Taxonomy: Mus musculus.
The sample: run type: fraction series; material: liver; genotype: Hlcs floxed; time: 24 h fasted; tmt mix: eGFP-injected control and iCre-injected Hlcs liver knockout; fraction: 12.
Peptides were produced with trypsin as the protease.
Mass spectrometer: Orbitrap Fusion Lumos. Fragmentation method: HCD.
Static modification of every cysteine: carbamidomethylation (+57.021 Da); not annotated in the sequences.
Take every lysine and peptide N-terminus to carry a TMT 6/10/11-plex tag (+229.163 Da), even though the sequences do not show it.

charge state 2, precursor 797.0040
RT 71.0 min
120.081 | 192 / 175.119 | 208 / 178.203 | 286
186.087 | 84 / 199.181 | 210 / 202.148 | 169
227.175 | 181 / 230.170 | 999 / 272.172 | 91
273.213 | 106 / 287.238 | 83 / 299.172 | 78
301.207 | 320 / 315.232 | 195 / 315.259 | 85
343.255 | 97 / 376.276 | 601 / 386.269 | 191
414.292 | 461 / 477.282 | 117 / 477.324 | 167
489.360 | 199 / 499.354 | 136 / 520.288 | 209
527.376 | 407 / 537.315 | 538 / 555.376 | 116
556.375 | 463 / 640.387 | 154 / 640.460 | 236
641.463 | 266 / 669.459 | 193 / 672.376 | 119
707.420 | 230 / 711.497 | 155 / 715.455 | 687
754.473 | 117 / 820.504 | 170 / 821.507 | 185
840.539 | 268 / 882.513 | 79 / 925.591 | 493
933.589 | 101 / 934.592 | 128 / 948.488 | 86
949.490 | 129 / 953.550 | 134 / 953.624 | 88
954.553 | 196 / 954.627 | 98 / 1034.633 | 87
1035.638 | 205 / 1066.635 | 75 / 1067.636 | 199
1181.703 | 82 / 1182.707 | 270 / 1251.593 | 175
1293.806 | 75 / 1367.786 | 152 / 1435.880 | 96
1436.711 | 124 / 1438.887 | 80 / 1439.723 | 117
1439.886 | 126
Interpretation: ALLLAEIYTK, probability 99%
Modified residues: only the fixed ones
Elemental formula: C70[13C]8H131N13[15N]2O19
Explained intensity: 34%
From protein: 4-trimethylaminobutyraldehyde dehydrogenase (Aldh9a1, Q9JLJ2)
Location: 189-198
Organism: Mus musculus
Interpreted peaks: 230.170 = whole tag, 376.276 = y1, 414.292 = b2, 527.376 = b3, 301.207 = b1, 840.539 = b6, 640.460 = b4, 477.324 = y2, 711.497 = b5, 640.387 = y3, 953.550 = y6, 477.282 = y6^2+, 273.213 = a1, 954.627 = b7 M+1, 953.624 = b7, 882.513 = y5, 1066.635 = y7